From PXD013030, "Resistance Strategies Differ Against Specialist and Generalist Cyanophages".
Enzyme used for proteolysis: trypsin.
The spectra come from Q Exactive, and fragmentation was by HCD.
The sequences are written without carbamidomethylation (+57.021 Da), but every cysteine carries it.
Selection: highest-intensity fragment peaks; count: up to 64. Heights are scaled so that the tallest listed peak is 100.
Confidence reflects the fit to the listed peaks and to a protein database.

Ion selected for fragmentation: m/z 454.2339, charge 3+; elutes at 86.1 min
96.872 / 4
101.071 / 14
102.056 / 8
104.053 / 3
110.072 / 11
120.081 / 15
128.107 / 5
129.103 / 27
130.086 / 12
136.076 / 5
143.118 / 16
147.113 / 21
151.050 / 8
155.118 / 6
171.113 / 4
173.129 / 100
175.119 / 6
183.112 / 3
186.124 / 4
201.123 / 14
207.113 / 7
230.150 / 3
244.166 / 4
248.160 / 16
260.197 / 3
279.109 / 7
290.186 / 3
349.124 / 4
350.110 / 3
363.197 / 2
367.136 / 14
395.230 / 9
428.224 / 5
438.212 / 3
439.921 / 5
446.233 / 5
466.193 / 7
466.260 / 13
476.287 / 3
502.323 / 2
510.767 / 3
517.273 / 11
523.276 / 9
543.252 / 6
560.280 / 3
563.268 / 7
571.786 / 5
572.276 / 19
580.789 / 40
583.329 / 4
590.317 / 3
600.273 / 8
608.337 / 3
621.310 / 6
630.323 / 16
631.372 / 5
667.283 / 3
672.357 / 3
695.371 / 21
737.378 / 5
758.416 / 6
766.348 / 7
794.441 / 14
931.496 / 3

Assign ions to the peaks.
147.113 y1, 248.160 y2, 395.230 y3, 608.337 y5, 695.371 y6, 794.441 y7, 931.496 y8, 523.276 y9^2, 580.789 y10^2, 630.323 y11^2, 201.123 b2, 129.103 y1-H2O, 130.086 y1-NH3, 230.150 y2-H2O, 476.287 y4-H2O, 571.786 y10-H2O^2, 572.276 y10-NH3^2, 183.112 b2-H2O, 173.129 a2, 367.136 internal DNH, 438.212 internal NHVS, 110.072 immonium H, 120.081 immonium F

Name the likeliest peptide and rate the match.
TVDNHVSNVFTK
Confidence: 99%